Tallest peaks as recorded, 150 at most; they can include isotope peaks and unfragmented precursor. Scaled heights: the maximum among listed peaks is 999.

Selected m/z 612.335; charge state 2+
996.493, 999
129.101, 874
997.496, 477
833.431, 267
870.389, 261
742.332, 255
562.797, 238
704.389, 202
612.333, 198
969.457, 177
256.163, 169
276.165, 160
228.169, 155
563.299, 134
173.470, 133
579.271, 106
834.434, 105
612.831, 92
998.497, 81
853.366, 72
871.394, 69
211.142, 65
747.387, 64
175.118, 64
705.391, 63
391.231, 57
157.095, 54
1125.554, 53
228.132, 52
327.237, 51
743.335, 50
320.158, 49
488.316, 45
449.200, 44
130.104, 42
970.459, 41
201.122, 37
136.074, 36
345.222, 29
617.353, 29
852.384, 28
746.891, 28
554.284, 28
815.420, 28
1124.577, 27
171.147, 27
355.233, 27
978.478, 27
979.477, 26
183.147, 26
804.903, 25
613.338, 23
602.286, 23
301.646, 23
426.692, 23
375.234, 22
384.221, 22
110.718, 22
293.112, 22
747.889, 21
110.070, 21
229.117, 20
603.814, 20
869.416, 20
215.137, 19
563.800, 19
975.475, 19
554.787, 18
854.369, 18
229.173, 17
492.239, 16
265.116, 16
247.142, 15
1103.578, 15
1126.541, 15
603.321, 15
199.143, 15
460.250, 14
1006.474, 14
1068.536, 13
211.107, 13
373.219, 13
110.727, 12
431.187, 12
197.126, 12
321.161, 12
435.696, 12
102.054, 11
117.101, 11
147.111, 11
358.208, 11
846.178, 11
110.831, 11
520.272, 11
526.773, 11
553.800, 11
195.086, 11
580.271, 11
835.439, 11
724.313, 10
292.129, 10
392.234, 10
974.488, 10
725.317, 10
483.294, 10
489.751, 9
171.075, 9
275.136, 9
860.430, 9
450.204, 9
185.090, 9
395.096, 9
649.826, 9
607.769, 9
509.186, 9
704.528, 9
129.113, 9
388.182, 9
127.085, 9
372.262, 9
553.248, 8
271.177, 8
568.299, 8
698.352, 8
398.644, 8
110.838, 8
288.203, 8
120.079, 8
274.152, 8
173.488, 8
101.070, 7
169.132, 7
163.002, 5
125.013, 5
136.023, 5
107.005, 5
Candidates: {"VKYESELSIR": "secure, 99%"}
Modified residues: none
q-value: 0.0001
Protein: Type I cytoskeletal 18 (ROHU_030168, A0A498L7I0)
Assigned peaks: 175.118 y1 +R, 288.203 y2 +I, 375.234 y3 +S, 488.316 y4 +L, 617.353 y5 +E, 704.389 y6 +S, 833.431 y7 +E, 996.493 y8 +Y, 1124.577 y9 +K, 562.797 y9 2+, 228.169 b2 +VK, 391.231 b3 +Y, 520.272 b4 +E, 271.177 y2-NH3, 358.208 y3-NH3, 815.420 y7-H2O, 978.478 y8-H2O, 554.284 y9-NH3 2+, 211.142 b2-NH3, 373.219 b3-H2O, 603.321 p-H2O 2+, 603.814 p-NH3 2+, 612.333 p 2+, 201.122 int LS, 265.116 int YE-CO, 293.112 int YE, 509.186 int YESE, 102.054 Imm-E, 129.113 Imm-R, 136.074 Imm-Y, 229.173 b2 isotope, 392.234 b3 isotope, 554.787 y9-NH3 2+ isotope, 563.299 y9 2+ isotope, 563.800 y9 2+ 2nd isotope, 612.831 p 2+ isotope, 613.338 p 2+ 2nd isotope, 705.391 y6 isotope, 834.434 y7 isotope, 835.439 y7 2nd isotope, 979.477 y8-H2O isotope, 997.496 y8 isotope, 998.497 y8 2nd isotope

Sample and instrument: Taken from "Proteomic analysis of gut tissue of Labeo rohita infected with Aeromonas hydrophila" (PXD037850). In terms of species, the sample is from Labeo rohita. Recorded for this sample: material: intestine tissue; treatment: vehicle (PBS injection); time: 48 hours post infection. Protease for the digest: trypsin. The spectra come from Orbitrap Fusion, and fragmentation was by HCD.